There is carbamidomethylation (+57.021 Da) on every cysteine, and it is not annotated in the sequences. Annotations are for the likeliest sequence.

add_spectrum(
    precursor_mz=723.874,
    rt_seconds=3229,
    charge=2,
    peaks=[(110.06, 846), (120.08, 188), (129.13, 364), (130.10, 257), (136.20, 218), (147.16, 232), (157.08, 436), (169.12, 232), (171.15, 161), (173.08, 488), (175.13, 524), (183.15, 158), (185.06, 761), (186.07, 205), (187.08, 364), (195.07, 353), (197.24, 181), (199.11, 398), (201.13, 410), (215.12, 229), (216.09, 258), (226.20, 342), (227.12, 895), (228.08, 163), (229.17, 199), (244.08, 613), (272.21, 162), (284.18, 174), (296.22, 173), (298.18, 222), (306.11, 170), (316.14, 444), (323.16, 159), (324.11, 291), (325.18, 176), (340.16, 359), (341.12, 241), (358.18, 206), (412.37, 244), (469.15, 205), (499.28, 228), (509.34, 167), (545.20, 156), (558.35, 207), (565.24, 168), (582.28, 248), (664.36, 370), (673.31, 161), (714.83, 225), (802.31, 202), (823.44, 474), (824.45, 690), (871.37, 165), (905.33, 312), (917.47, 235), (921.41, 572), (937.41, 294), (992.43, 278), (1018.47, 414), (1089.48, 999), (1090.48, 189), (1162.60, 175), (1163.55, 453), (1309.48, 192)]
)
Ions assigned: 175.13: y(1), 664.36: y(5), 921.41: y(8), 992.43: y(9), 1089.48: y(10), 545.20: y(10)^2, 244.08: b(2), 358.18: b(3), 157.08: y(1)-H2O, 227.12: b(2)-NH3, 340.16: b(3)-H2O, 216.09: a(2), 565.24: y(4) or b(6)-H2O, 714.83: parent-H2O^2, 136.20: Imm-Y, 1090.48: y(10) M+1
Proposed sequence: NENPAGSIVNIYR (high, 99%)
Calculated mass: 1445.7263 Da
Matched intensity: 32%
Backbone bonds with an ion: 6 of 12
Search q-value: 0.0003

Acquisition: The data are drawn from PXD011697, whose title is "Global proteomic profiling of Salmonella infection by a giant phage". In terms of species, the sample is from Salmonella phage SPN3US. The sample: material: cells; medium: M9CA medium with glucose. The protease used was trypsin. Spectra from Orbitrap Fusion Lumos. Fragments were measured at unit resolution, so match them within 0.5 m/z.